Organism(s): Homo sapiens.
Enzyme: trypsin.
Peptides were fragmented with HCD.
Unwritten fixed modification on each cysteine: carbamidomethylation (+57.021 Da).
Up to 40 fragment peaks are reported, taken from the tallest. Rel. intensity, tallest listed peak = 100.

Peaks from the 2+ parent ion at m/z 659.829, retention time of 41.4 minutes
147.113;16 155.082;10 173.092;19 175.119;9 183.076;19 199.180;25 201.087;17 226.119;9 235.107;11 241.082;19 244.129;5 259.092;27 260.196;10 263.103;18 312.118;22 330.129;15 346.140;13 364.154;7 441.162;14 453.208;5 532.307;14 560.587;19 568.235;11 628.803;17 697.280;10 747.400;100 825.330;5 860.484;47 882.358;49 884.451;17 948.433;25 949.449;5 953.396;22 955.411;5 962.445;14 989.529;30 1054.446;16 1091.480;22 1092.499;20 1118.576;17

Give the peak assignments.
147.113: y1; 260.196: y2; 532.307: y5; 747.400: y7; 860.484: y8; 989.529: y9; 1118.576: y10; 201.087: b2; 330.129: b3; 183.076: b2-H2O; 312.118: b3-H2O; 441.162: b4-H2O; 173.092: a2; 241.082: int. Q(deam)E-H2O; 259.092: int. Q(deam)E

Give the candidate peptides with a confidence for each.
EAQ(deam)ELSQNSAIK - very strong, 99%
Likely also present: FDTAGQEDYDR (2+, m/z 658.77): 175.119: y1; 263.103: b2; 453.208: y3; 568.235: y4; 697.280: y5; 882.358: y7; 953.396: y8; 1054.446: y9